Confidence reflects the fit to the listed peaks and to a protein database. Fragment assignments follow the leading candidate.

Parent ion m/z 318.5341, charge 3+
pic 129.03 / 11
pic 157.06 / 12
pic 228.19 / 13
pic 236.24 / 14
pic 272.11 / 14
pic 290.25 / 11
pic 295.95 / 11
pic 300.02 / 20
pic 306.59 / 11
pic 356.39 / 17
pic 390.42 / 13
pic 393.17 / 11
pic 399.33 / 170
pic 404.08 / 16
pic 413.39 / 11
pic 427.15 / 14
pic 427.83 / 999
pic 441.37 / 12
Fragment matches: 399.33 [y8²⁺] | 427.83 [y9²⁺] | 300.02 [y3-NH3]
Peptide call: VGGRLPGGIK
Certainty: 99%
Precursor mass error: -1.4 ppm
Intensity explained: 86%
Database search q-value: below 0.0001
Precursor neutral mass: 952.580 Da

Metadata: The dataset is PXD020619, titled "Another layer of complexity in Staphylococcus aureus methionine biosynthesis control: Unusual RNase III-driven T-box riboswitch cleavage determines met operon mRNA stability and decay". The sample was sourced from Staphylococcus aureus subsp. aureus str. Newman. Proteins were cut into peptides with trypsin. Peptides were fragmented with CID. The fragment scans are low resolution (about ±0.5 m/z).